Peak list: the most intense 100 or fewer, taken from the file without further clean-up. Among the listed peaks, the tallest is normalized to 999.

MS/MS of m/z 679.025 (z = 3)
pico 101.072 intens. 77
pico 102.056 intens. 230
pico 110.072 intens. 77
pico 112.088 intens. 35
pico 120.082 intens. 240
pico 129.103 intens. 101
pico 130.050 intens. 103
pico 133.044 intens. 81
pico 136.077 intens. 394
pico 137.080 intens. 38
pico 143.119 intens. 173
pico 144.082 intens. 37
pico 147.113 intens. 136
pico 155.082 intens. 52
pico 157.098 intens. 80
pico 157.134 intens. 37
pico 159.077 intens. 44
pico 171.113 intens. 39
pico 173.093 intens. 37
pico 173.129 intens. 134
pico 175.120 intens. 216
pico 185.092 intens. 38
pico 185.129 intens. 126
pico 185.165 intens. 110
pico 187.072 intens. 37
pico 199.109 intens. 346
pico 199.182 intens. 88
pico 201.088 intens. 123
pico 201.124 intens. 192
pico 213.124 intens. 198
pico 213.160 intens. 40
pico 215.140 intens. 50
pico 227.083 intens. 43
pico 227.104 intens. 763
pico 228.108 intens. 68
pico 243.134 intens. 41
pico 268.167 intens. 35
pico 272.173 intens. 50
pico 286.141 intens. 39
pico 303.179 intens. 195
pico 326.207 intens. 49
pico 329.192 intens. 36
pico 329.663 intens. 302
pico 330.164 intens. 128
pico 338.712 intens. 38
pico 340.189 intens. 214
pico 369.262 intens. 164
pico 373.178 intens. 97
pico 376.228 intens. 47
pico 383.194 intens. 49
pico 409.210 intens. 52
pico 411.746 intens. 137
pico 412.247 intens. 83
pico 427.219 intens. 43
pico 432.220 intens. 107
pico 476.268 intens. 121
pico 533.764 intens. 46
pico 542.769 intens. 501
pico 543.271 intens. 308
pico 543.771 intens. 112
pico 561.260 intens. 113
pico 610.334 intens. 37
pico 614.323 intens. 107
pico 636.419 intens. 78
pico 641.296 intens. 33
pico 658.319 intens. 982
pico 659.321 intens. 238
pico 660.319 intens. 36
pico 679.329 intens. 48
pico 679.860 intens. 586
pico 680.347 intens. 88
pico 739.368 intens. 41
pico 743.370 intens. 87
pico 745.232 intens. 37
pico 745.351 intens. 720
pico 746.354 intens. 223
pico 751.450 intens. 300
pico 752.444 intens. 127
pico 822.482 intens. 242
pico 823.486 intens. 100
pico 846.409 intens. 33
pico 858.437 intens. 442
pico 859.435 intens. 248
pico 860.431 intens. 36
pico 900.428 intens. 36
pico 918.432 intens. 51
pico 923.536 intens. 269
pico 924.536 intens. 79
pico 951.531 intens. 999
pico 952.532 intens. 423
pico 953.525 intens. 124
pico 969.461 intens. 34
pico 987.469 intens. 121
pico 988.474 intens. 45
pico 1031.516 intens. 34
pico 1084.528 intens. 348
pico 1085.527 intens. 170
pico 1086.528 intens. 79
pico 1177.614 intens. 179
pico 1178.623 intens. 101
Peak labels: 101.072: imm Q, 102.056: imm E, 112.088: imm R-NH3, 143.119: internal GL-CO, 155.082: internal PG, 157.098: internal SP-CO, 159.077: internal DA-CO, 171.113: internal GL, 173.093: internal AE-CO, 173.129: internal LS-CO, 175.120: y1, 185.092: internal SP, 185.165: a2, 187.072: internal DA, 199.109: internal EP-CO, 201.088: internal AE, 201.124: internal LS, 213.160: b2, 215.140: internal EL-CO, 227.104: internal EP, 228.108: internal EP iso1, 243.134: internal EL, 268.167: internal PGL, 286.141: internal GLD, 303.179: y2, 329.663: y5^2, 330.164: internal ELS, 340.189: internal PEL, 369.262: b3, 373.178: y6^2, 376.228: b7^2, 383.194: internal PGLD, 411.746: b8^2, 412.247: b8^2 iso1, 427.219: internal PELS, 432.220: y3, 476.268: b9^2, 533.764: y9-H2O^2, 542.769: y9^2, 543.271: y9^2 iso1, 543.771: y9^2 iso2, 561.260: y4, 636.419: b6, 641.296: y5-NH3, 658.319: y5, 659.321: y5 iso1, 660.319: y5 iso2, 745.351: y6, 746.354: y6 iso1, 751.450: b7, 822.482: b8, 823.486: b8 iso1, 858.437: y7, 859.435: y7 iso1, 860.431: y7 iso2, 923.536: a9, 924.536: a9 iso1, 951.531: b9, 952.532: b9 iso1, 969.461: y8-H2O, 987.469: y8, 988.474: y8 iso1, 1084.528: y9, 1085.527: y9 iso1, 1086.528: y9 iso2, 1177.614: b11, 1178.623: b11 iso1
Peptide call: VLRPGLDAEPELSPEEQR - confident
Modifications: none
Formula: C87H143N25O31
Monoisotopic mass: 2034.0382 Da
Matched intensity: 79%
Cleavages seen: 14 of 17
Protein match: Protein cholesin (CHLSN, Q9BRJ6)
Neutral mass: 2034.053 Da
Order not fixed by the main ion series: V1-L2, P4-L6

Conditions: Organism of origin: Homo sapiens. Sample details: material: colorectal tissue, microdissected cells (FFPE); clinical group: cancer. How were the ions fragmented? By HCD.